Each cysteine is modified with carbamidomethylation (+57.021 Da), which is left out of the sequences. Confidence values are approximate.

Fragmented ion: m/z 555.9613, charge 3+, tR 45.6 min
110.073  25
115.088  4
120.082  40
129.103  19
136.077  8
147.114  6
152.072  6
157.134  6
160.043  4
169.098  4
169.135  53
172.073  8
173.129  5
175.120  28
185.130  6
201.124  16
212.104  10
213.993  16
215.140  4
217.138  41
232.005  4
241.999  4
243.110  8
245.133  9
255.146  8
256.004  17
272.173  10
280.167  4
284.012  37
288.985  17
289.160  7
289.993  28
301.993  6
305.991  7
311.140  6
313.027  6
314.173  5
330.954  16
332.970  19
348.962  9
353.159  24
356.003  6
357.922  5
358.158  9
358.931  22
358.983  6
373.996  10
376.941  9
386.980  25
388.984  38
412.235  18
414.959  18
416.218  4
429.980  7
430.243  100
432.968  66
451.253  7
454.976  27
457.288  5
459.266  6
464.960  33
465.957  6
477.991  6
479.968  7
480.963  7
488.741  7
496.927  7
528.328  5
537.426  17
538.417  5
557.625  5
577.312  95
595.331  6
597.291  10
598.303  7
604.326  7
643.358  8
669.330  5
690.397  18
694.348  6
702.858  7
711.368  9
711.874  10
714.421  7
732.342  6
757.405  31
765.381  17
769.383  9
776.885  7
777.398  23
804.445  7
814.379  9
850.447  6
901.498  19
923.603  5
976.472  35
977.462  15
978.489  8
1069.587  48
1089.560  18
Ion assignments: 175.120 = y1 +R, 272.173 = y2 +P, 430.243 = y4 +GT, 577.312 = y5 +F, 289.160 = y5²⁺, 690.397 = y6 +L, 804.445 = y7 +N, 901.498 = y8 +P, 451.253 = y8²⁺, 1069.587 = y10 +PA, 711.368 = y13²⁺ +TNH, 776.885 = y14²⁺ +M, 245.133 = b2 +LM, 597.291 = b5 +TNH, 694.348 = b6 +P, 765.381 = b7 +A, 976.472 = b9 +PN, 488.741 = b9²⁺, 1089.560 = b10 +L, 255.146 = y2-NH3, 412.235 = y4-H2O, 702.858 = y13-NH3²⁺, 217.138 = a2, 353.159 = int TNH, 110.073 = immonium H, 120.082 = immonium F, 711.874 = y13²⁺ 13C
Proposed peptides: {"LMTNHPAPNLFGTPR": "99%"}
Precursor mass error: +9.8 ppm; Explained intensity: 42%; Species: Homo sapiens; Measured neutral mass: 1664.862 Da

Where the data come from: Source species: Homo sapiens. Fragmented using HCD.